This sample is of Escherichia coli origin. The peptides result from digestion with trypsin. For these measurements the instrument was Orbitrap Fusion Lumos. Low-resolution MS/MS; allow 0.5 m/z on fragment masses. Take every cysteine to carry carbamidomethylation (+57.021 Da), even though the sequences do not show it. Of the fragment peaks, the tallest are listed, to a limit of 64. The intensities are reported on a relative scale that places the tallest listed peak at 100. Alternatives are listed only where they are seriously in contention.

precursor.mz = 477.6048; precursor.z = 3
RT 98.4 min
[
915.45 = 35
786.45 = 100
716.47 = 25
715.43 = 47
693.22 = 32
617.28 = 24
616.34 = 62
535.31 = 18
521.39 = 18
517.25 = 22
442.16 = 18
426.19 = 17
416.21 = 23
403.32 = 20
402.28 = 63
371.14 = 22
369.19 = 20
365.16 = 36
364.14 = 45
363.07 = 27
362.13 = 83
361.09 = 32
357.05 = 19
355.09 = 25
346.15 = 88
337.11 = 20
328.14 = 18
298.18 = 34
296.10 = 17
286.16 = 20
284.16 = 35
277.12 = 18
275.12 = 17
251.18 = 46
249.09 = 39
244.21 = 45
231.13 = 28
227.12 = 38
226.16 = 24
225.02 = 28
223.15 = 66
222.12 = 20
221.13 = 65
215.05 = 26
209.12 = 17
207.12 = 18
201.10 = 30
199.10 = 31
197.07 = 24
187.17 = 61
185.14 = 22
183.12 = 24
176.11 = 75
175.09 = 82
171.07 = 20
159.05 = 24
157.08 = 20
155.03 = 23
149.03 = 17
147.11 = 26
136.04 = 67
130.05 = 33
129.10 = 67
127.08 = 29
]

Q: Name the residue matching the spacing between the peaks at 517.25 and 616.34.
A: For a gap of 99.09, the match is valine (V), with residue mass 99.07.

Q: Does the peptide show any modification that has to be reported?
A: Negative.

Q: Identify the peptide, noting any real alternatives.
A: FTLGPEAVVDKVR
Estimated confidence: 99%
Close rivals: none

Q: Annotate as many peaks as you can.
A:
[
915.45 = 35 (y8)
786.45 = 100 (y7)
716.47 = 25 (y6 isotope)
715.43 = 47 (y6)
693.22 = 32 (?)
617.28 = 24 (y5 isotope)
616.34 = 62 (y5)
535.31 = 18 (y10++)
521.39 = 18 (?)
517.25 = 22 (y4)
442.16 = 18 (?)
426.19 = 17 (?)
416.21 = 23 (?)
403.32 = 20 (y3 isotope)
402.28 = 63 (y3)
371.14 = 22 (?)
369.19 = 20 (?)
365.16 = 36 (?)
364.14 = 45 (?)
363.07 = 27 (b3 isotope)
362.13 = 83 (b3)
361.09 = 32 (?)
357.05 = 19 (?)
355.09 = 25 (?)
346.15 = 88 (?)
337.11 = 20 (?)
328.14 = 18 (?)
298.18 = 34 (?)
296.10 = 17 (?)
286.16 = 20 (?)
284.16 = 35 (?)
277.12 = 18 (?)
275.12 = 17 (?)
251.18 = 46 (?)
249.09 = 39 (b2)
244.21 = 45 (?)
231.13 = 28 (b2-H2O)
227.12 = 38 (?)
226.16 = 24 (?)
225.02 = 28 (?)
223.15 = 66 (?)
222.12 = 20 (?)
221.13 = 65 (a2)
215.05 = 26 (?)
209.12 = 17 (?)
207.12 = 18 (?)
201.10 = 30 (?)
199.10 = 31 (?)
197.07 = 24 (?)
187.17 = 61 (?)
185.14 = 22 (?)
183.12 = 24 (?)
176.11 = 75 (?)
175.09 = 82 (y1)
171.07 = 20 (?)
159.05 = 24 (?)
157.08 = 20 (y1-H2O)
155.03 = 23 (?)
149.03 = 17 (?)
147.11 = 26 (?)
136.04 = 67 (?)
130.05 = 33 (?)
129.10 = 67 (?)
127.08 = 29 (?)
]

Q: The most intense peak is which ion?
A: m/z 786.45 is assigned as y7, that is, the last 7 residues (AVVDKVR), charge 1+.

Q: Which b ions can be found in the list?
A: b2 and b3.

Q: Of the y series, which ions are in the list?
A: y1, y3, y4, y5, y6, y7, y8 and y10.

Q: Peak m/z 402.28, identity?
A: The peak at m/z 402.28 belongs to y3, i.e. the last 3 residues (KVR), charge 1+.